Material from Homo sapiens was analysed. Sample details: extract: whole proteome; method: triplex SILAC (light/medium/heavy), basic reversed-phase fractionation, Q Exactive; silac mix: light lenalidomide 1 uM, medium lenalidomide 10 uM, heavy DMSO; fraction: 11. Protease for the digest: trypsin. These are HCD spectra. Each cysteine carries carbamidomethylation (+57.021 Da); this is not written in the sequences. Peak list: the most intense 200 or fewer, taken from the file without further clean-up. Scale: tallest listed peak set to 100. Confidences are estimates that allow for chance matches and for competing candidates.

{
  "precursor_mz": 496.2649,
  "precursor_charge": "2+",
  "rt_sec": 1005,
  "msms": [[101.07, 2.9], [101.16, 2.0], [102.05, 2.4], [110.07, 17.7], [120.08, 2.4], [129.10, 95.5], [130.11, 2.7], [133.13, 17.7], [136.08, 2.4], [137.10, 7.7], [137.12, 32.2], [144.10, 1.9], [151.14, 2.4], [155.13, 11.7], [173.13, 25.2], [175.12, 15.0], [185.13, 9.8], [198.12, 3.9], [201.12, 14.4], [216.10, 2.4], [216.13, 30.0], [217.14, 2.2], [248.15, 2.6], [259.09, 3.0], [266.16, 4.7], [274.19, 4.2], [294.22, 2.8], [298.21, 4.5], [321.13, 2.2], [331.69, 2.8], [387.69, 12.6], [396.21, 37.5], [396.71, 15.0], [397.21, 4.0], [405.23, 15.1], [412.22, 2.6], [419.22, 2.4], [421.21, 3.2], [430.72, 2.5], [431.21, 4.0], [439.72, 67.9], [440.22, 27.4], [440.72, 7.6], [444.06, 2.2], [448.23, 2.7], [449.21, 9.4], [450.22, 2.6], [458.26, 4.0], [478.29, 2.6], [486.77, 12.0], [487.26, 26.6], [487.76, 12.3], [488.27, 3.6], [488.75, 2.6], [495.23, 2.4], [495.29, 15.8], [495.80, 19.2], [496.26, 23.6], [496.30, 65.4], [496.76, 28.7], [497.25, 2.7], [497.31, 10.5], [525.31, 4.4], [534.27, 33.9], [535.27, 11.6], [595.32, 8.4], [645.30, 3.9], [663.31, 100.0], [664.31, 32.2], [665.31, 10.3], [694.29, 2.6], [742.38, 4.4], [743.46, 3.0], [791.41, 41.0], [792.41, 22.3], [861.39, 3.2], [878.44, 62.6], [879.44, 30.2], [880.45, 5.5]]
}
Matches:
  ISKEEMVR (99%)
Modifications: none; Intensity explained: 59%; Backbone bonds with an ion: 7 of 7; Organism: Homo sapiens
Ions assigned: y1 = 175.12 | y2 = 274.19 | y3 = 405.23 | y4 = 534.27 | y5 = 663.31 | y6 = 791.41 | y6^2+ = 396.21 | y7 = 878.44 | y7^2+ = 439.72 | b2 = 201.12 | b4 = 458.26 | y5-H2O = 645.30 | y6-NH3^2+ = 387.69 | y7-H2O^2+ = 430.72 | y7-NH3^2+ = 431.21 | a2 = 173.13 | precursor-H2O^2+ = 487.26 | internal-SK-H2O = 198.12 | internal-SK = 216.13 | internal-EE = 259.09 | immonium E = 102.05 | internal-SK iso1 = 217.14 | y6^2+ iso1 = 396.71 | y6^2+ iso2 = 397.21 | y7^2+ iso1 = 440.22 | y7^2+ iso2 = 440.72 | precursor-H2O^2+ iso1 = 487.76 | y4 iso1 = 535.27 | y5 iso1 = 664.31 | y6 iso1 = 792.41 | y7 iso1 = 879.44 | y7 iso2 = 880.45